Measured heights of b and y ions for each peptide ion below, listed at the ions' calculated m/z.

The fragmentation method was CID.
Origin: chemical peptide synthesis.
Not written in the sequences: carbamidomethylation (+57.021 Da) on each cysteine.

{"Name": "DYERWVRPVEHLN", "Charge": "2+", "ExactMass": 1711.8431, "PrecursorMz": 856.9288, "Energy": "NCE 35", "data": [[383.2037, 2, "y3"], [564.2413, 4, "b4"], [653.3624, 7, "y10++"], [665.8306, 8, "b10++"], [708.3675, 6, "y6"], [717.8837, 2, "y11++"], [734.3600, 15, "b11++"], [750.3206, 2, "b5"], [790.9020, 100, "b12++"], [799.4153, 78, "y12++"], [849.3890, 41, "b6"], [963.5370, 5, "y8"], [1005.4901, 6, "b7"], [1149.6163, 4, "y9"], [1330.6538, 3, "b10"]]}

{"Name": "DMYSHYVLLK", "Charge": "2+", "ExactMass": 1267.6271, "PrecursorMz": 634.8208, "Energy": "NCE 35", "data": [[247.0747, 13, "b2"], [260.1969, 12, "y2"], [373.2809, 18, "y3"], [386.7394, 19, "y6++"], [410.1380, 8, "b3"], [430.2554, 14, "y7++"], [472.3493, 14, "y4"], [497.1701, 5, "b4"], [505.2260, 2, "b8++"], [511.7871, 100, "y8++"], [577.3074, 73, "y9++"], [772.4716, 40, "y6"], [797.2923, 14, "b6"], [859.5036, 78, "y7"], [896.3607, 25, "b7"], [1009.4448, 35, "b8"], [1022.5670, 44, "y8"], [1122.5288, 32, "b9"]]}

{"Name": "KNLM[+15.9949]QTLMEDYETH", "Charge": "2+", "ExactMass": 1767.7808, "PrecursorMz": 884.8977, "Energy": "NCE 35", "data": [[257.1244, 11, "y2"], [386.1670, 17, "y3"], [503.2646, 11, "b4"], [549.2303, 78, "y4"], [553.2726, 11, "b9++"], [610.7861, 11, "b10++"], [631.3232, 17, "b5"], [664.2573, 56, "y5"], [707.2867, 11, "y11++"], [732.3709, 17, "b6"], [763.8287, 17, "y12++"], [793.2999, 72, "y6"], [807.3629, 67, "b13++"], [820.8502, 89, "y13++"], [845.4550, 56, "b7"], [924.3404, 94, "y7"], [976.4954, 33, "b8"], [1037.4244, 56, "y8"], [1105.5381, 44, "b9"], [1138.4722, 50, "y9"], [1220.5649, 100, "b10"], [1266.5306, 22, "y10"], [1383.6283, 17, "b11"], [1413.5660, 22, "y11"], [1512.6709, 67, "b12"], [1526.6501, 17, "y12"], [1613.7186, 94, "b13"], [1640.6931, 11, "y13"]]}

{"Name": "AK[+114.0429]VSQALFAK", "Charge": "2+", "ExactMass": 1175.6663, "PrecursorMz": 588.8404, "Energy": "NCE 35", "data": [[218.1499, 7, "y2"], [314.1823, 25, "b2"], [314.6743, 3, "b5++"], [365.2183, 19, "y3"], [413.2507, 30, "b3"], [478.3024, 8, "y4"], [500.2827, 4, "b4"], [515.7877, 1, "b9++"], [549.3395, 9, "y5"], [553.3218, 14, "y9++"], [628.3413, 4, "b5"], [677.3981, 10, "y6"], [699.3784, 5, "b6"], [764.4301, 68, "y7"], [812.4625, 15, "b7"], [863.4985, 100, "y8"], [959.5309, 14, "b8"], [1030.5680, 9, "b9"]]}

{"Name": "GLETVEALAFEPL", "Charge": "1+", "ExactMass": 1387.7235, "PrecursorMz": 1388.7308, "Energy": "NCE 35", "data": [[700.3512, 3, "b7"], [760.4240, 2, "y7"], [813.4352, 11, "b8"], [884.4724, 20, "b9"], [1031.5408, 32, "b10"], [1089.5826, 3, "y10"], [1160.5834, 100, "b11"], [1257.6361, 9, "b12"]]}

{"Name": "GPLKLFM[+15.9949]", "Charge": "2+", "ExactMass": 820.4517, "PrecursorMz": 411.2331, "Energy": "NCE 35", "data": [[155.0815, 32, "b2"], [166.0532, 38, "y1"], [198.6339, 1, "b4++"], [268.1656, 25, "b3"], [313.1216, 49, "y2"], [334.1960, 9, "y5++"], [382.7224, 38, "y6++"], [396.2605, 25, "b4"], [426.2057, 24, "y3"], [509.3446, 34, "b5"], [554.3007, 70, "y4"], [656.4130, 69, "b6"], [667.3848, 100, "y5"]]}

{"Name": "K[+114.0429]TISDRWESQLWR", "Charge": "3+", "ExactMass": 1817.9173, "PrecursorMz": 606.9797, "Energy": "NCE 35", "data": [[344.1928, 8, "b2"], [345.1901, 2, "y5++"], [361.1983, 4, "y2"], [408.2221, 3, "b6++"], [457.2769, 8, "b3"], [474.2823, 6, "y3"], [501.2618, 4, "b7++"], [502.7511, 4, "y7++"], [544.3090, 3, "b4"], [565.7831, 13, "b8++"], [580.8016, 32, "y8++"], [638.3151, 8, "y9++"], [659.3359, 5, "b5"], [673.3284, 6, "b10++"], [681.8311, 47, "y10++"], [689.3729, 20, "y5"], [729.8704, 9, "b11++"], [738.3731, 100, "y11++"], [788.8970, 41, "y12++"], [815.4370, 4, "b6"], [818.4155, 4, "y6"], [822.9101, 3, "b12++"], [1001.5163, 1, "b7"], [1004.4948, 2, "y7"]]}

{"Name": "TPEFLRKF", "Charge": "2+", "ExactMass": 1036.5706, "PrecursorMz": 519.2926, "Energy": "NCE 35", "data": [[166.0863, 38, "y1"], [199.1077, 6, "b2"], [294.1812, 4, "y2"], [328.1503, 8, "b3"], [355.7210, 4, "y5++"], [372.7056, 6, "b6++"], [420.2423, 14, "y6++"], [436.7531, 100, "b7++"], [450.2823, 14, "y3"], [468.7687, 52, "y7++"], [475.2187, 10, "b4"], [563.3664, 6, "y4"], [588.3028, 2, "b5"], [710.4348, 22, "y5"], [744.4039, 12, "b6"], [839.4774, 12, "y6"], [872.4988, 72, "b7"]]}